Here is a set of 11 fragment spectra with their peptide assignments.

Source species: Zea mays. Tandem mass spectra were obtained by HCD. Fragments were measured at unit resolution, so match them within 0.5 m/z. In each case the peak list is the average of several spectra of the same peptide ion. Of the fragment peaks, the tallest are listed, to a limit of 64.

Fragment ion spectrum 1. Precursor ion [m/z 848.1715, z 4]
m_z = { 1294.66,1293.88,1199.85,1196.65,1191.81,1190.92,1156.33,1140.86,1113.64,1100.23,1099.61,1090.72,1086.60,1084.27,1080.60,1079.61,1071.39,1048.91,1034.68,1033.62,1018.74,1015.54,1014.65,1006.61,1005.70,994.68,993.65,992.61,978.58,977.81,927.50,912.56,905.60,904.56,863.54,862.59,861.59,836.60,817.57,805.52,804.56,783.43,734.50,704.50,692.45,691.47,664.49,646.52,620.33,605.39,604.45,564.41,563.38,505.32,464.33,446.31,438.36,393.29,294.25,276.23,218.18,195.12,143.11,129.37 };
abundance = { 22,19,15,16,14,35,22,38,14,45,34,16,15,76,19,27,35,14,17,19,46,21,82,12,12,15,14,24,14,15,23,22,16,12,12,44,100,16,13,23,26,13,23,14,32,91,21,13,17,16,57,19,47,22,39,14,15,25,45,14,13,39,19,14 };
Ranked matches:
  GHVVAVTGDGTNDAPALHEADIGLSMGISGTEVAK, 0.99
Peak identities: 218.18 (y2); 446.31 (y4); 604.45 (y6); 691.47 (y7); 804.56 (y8); 861.59 (y9); 992.61 (y10); 1079.61 (y11); 1048.91 (y21++); 1084.27 (y22++); 195.12 (b2); 294.25 (b3); 393.29 (b4); 464.33 (b5); 563.38 (b6); 664.49 (b7); 836.60 (b9); 994.68 (b11); 1294.66 (b14); 1014.65 (b21++); 1071.39 (b22++); 1099.61 (b23++); 1156.33 (b24++); 1199.85 (b25++); 1293.88 (b27++); 276.23 (b3-H2O); 646.52 (b7-H2O); 912.56 (b19-H2O++); 1005.70 (b21-H2O++); 1090.72 (b23-H2O++ or b12-H2O); 564.41 (b6 M+1); 605.39 (y6 M+1); 692.45 (y7 M+1); 862.59 (y9 M+1); 993.65 (y10 M+1); 1080.60 (y11 M+1)

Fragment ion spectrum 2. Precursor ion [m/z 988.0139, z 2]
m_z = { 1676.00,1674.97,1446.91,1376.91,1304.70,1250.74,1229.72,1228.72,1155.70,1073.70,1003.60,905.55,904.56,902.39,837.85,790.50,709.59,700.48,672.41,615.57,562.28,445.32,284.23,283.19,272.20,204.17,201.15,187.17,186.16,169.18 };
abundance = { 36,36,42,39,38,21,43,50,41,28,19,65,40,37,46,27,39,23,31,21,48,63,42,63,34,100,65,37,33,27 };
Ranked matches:
  GDKPMAFDLDDVILAAVGK, 0.90
Peak identities: 204.17 (y2); 445.32 (y5); 1228.72 (y12); 1446.91 (y14); 1674.97 (y16); 837.85 (y16++); 902.39 (y17++); 1304.70 (b12); 709.59 (b13++); 186.16 (y2-H2O); 187.17 (y2-NH3); 283.19 (b3-H2O); 1073.70 (b10-NH3); 700.48 (b13-H2O++); 1229.72 (y12 M+1); 1676.00 (y16 M+1)

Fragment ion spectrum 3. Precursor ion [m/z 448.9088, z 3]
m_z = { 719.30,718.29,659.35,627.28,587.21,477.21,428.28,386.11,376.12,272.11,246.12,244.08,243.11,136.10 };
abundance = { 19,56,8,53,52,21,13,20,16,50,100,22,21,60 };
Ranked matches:
  KLDQAALETEAR, 0.90
Peak identities: 246.12 (y2); 718.29 (y6); 243.11 (b4++); 627.28 (b6); 587.21 (y5-H2O); 386.11 (y7-H2O++); 477.21 (b9-NH3++ or b9-H2O++); 719.30 (y6 M+1)

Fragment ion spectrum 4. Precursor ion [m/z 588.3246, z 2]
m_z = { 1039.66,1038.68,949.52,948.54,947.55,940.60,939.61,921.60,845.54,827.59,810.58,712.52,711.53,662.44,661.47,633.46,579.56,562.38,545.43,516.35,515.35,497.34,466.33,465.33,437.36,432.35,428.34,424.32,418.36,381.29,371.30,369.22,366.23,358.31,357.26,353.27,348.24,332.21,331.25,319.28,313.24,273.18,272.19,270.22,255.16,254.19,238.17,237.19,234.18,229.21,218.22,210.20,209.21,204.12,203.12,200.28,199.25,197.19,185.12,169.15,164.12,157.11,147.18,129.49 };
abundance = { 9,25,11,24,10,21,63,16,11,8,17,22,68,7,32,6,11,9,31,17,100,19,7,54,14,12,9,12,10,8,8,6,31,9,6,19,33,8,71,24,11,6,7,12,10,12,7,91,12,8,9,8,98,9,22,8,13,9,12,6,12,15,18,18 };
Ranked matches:
  HVEVPVPSPSK, 0.99
Peak identities: 147.18 (y1); 234.18 (y2); 331.25 (y3); 418.36 (y4); 515.35 (y5); 711.53 (y7); 810.58 (y8); 939.61 (y9); 1038.68 (y10); 237.19 (b2); 366.23 (b3); 465.33 (b4); 562.38 (b5); 661.47 (b6); 845.54 (b8); 313.24 (y3-H2O); 497.34 (y5-H2O); 921.60 (y9-H2O); 348.24 (b3-H2O); 827.59 (b8-H2O); 209.21 (a2); 437.36 (a4); 633.46 (a6); 579.56 (precursor-H2O++); 466.33 (b4 M+1); 516.35 (y5 M+1); 662.44 (b6 M+1); 712.52 (y7 M+1); 940.60 (y9 M+1); 1039.66 (y10 M+1)

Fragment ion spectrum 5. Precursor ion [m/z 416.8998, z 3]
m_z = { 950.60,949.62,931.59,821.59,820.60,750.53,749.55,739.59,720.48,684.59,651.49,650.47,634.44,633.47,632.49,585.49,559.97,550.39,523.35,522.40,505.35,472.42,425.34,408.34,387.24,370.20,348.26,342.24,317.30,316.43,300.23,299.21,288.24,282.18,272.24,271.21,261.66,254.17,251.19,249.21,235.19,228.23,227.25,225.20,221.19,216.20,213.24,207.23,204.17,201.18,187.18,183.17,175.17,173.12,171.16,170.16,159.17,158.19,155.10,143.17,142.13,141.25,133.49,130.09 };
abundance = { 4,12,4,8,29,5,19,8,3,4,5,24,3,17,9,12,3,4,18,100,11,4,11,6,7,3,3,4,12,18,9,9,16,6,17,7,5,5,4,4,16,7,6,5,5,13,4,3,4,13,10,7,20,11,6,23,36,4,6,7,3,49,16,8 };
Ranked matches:
  IWEAVQPHLR, 0.99
Peak identities: 175.17 (y1); 288.24 (y2); 425.34 (y3); 213.24 (y3++); 522.40 (y4); 650.47 (y5); 749.55 (y6); 820.60 (y7); 949.62 (y8); 300.23 (b2); 158.19 (y1-NH3); 271.21 (y2-NH3); 408.34 (y3-NH3); 505.35 (y4-NH3); 931.59 (y8-H2O); 272.24 (a2); 159.17 (Imm-W); 523.35 (y4 M+1); 651.49 (y5 M+1); 750.53 (y6 M+1); 821.59 (y7 M+1); 950.60 (y8 M+1)

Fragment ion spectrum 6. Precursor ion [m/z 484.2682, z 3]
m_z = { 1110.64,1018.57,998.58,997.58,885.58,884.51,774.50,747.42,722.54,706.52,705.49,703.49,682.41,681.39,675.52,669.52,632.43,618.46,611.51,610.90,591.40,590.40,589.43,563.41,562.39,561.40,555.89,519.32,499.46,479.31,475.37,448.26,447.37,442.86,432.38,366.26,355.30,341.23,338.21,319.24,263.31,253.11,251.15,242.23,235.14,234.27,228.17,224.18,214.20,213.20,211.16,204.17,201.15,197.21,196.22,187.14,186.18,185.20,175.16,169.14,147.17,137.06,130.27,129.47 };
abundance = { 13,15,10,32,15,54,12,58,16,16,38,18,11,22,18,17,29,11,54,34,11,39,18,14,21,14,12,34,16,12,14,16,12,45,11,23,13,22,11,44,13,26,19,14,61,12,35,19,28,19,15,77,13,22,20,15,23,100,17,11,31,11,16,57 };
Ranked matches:
  IVQLLHDIAEDGK, 0.99
Peak identities: 147.17 (y1); 204.17 (y2); 319.24 (y3); 448.26 (y4); 519.32 (y5); 632.43 (y6); 747.42 (y7); 884.51 (y8); 442.86 (y8++); 997.58 (y9); 499.46 (y9++); 1110.64 (y10); 555.89 (y10++); 669.52 (y12++); 213.20 (b2); 341.23 (b3); 185.20 (a2); 885.58 (y8 M+1); 998.58 (y9 M+1)

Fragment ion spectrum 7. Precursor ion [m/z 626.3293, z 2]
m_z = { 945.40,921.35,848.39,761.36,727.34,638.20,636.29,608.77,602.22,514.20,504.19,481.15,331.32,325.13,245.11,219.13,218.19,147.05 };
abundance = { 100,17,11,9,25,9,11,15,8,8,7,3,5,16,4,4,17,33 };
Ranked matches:
  GLHPVQEC[Carbamidomethyl]LAK, 0.99
Peak identities: 147.05 (y1); 218.19 (y2); 331.32 (y3); 504.19 (b5); 761.36 (b7); 921.35 (b8); 602.22 (y5-H2O)

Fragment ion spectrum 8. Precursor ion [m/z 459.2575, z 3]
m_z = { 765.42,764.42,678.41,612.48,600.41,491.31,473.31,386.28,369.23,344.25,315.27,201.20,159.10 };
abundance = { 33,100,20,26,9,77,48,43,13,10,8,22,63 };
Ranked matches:
  KVSAILSWENTK, 0.90
Peak identities: 491.31 (y4); 764.42 (y6); 315.27 (b3); 386.28 (b4); 612.48 (b6); 344.25 (y3-H2O); 473.31 (y4-H2O); 369.23 (b4-NH3); 159.10 (Imm-W); 765.42 (y6 M+1)

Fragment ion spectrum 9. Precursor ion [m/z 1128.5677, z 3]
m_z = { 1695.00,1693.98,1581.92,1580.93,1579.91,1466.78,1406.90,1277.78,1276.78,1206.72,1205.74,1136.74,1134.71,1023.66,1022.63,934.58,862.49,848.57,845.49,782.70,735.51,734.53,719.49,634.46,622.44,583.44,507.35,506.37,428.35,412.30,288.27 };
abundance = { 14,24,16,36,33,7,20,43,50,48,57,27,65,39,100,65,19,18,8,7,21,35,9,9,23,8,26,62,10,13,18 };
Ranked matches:
  FKDDQIDETSTLAQVLSSEAAISSLLDMSIR, 0.90
Peak identities: 288.27 (y2); 506.37 (y4); 734.53 (y6); 934.58 (y8); 1134.71 (y10); 1205.74 (y11); 1276.78 (y12); 1579.91 (y15); 634.46 (b5); 862.49 (b7); 845.49 (b7-NH3); 719.49 (a6); 507.35 (y4 M+1); 735.51 (y6 M+1); 1206.72 (y11 M+1); 1277.78 (y12 M+1); 1580.93 (y15 M+1)

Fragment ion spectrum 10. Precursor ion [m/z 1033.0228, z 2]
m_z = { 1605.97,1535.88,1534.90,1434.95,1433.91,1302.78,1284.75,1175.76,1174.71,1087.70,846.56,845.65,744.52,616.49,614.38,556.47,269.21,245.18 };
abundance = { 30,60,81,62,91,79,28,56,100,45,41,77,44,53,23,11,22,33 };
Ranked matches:
  FPTNATMQSEITQLVQTR, 0.99
Peak identities: 616.49 (y5); 744.52 (y6); 845.65 (y7); 1087.70 (y9); 1174.71 (y10); 1302.78 (y11); 1433.91 (y12); 1534.90 (y13); 1605.97 (y14); 245.18 (b2); 1284.75 (y11-H2O); 614.38 (b6-H2O); 846.56 (y7 M+1); 1175.76 (y10 M+1); 1434.95 (y12 M+1); 1535.88 (y13 M+1)

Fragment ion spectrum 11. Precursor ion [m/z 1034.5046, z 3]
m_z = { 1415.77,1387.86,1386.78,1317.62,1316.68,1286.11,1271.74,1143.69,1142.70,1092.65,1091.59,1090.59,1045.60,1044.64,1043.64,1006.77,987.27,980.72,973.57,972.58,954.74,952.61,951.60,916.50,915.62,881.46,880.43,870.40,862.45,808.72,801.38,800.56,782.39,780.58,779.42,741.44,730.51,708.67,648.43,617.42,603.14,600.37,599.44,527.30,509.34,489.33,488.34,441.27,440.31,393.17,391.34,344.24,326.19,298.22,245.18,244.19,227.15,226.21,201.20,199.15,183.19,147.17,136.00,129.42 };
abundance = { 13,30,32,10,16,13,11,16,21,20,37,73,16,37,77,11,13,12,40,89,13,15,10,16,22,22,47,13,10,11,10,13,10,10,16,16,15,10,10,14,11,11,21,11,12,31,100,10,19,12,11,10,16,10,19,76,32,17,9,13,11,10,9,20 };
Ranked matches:
  KMEVC[Carbamidomethyl]MTPLPEVNSVDEVAGGQLEPFPK, 0.99
Peak identities: 147.17 (y1); 244.19 (y2); 391.34 (y3); 617.42 (y5); 730.51 (y6); 915.62 (y8); 972.58 (y9); 1043.64 (y10); 1142.70 (y11); 1271.74 (y12); 1386.78 (y13); 1006.77 (y19++); 648.43 (b5); 779.42 (b6); 880.43 (b7); 1090.59 (b9); 1316.68 (b11); 1415.77 (b12); 708.67 (b12++); 980.72 (b17++); 226.21 (y2-H2O); 599.44 (y5-H2O); 862.45 (b7-H2O); 488.34 (y4 or b4); 780.58 (b6 M+1); 881.46 (b7 M+1); 916.50 (y8 M+1); 973.57 (y9 M+1); 1044.64 (y10 M+1); 1091.59 (b9 M+1); 1143.69 (y11 M+1); 1317.62 (b11 M+1); 1387.86 (y13 M+1)